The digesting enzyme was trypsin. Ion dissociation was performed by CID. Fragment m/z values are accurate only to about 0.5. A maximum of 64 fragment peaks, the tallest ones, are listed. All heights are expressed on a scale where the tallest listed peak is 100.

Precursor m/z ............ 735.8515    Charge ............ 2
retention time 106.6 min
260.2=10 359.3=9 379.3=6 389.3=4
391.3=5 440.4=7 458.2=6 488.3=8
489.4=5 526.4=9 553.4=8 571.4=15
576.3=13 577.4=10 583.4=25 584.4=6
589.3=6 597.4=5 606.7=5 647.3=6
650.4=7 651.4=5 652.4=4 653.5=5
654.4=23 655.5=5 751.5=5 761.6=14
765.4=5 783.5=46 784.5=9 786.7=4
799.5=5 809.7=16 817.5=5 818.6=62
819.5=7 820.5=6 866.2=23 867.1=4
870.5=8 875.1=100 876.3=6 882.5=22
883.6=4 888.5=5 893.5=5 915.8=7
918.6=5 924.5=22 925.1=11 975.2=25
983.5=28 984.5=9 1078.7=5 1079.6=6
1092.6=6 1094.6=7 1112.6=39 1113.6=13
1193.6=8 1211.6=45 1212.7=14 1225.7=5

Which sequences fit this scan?
VC(cam)VETVEAGFMTK
Confidence: 0.99

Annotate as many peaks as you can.
260.2 (b2) | 359.3 (b3) | 379.3 (y3) | 488.3 (b4) | 526.4 (y4) | 571.4 (b5-H2O) | 583.4 (y5) | 584.4 (y5 M+1) | 589.3 (b5) | 654.4 (y6) | 655.5 (y6 M+1) | 765.4 (y7-H2O) | 783.5 (y7) | 784.5 (y7 M+1) | 799.5 (b7-H2O) | 817.5 (b7) | 870.5 (b8-H2O) | 882.5 (y8) | 883.6 (y8 M+1) | 888.5 (b8) | 983.5 (y9) | 984.5 (y9 M+1) | 1092.6 (b10) | 1094.6 (y10-H2O) | 1112.6 (y10) | 1113.6 (y10 M+1) | 1193.6 (y11-H2O) | 1211.6 (y11) | 1212.7 (y11 M+1)

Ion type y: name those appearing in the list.
y3, y4, y5, y6, y7, y8, y9, y10 and y11.

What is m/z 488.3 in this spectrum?
m/z 488.3 corresponds to b4, i.e. the first 4 residues (VCVE), charge 1+.

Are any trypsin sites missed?
Zero missed sites.

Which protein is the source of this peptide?
Isocitrate dehydrogenase [NADP] (B9G79_01070, A0A1Z3N448, Bdellovibrio bacteriovorus), residues 361 to 373 (not unique: other genes encoding it, 3).